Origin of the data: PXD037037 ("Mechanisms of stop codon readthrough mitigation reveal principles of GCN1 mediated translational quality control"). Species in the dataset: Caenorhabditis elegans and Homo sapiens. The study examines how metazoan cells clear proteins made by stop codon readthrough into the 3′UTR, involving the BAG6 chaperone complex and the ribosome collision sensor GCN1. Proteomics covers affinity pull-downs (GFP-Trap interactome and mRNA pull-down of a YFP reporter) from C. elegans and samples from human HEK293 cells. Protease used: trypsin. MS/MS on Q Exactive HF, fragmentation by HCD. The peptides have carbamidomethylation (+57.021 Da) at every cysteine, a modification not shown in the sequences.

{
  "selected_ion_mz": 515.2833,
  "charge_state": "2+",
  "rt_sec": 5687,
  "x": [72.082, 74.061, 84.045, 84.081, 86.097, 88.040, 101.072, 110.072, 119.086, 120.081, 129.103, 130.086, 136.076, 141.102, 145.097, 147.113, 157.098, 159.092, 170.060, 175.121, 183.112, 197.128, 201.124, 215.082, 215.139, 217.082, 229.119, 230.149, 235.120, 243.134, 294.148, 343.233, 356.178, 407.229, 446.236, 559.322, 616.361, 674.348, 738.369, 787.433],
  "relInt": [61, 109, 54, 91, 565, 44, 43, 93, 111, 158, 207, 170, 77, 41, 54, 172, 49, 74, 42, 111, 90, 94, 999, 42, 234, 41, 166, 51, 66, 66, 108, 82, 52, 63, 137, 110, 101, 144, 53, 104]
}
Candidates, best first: {"ELLDLAAER": 0.99}
Formula: C44H76N12O16
Calculated monoisotopic mass: 1028.5502 Da
Precursor mass error: +1.8 ppm
Protein: Spectrin beta chain (unc-70, E0AHA7)
Protein positions: 681-689
Protein's organism: Caenorhabditis elegans
Labelled peaks: 84.05 = imm E-H2O, 86.10 = imm L/I, 88.04 = imm D, 175.12 = y1, 215.14 = a2, 243.13 = b2, 446.24 = y4, 559.32 = y5, 674.35 = y6, 787.43 = y7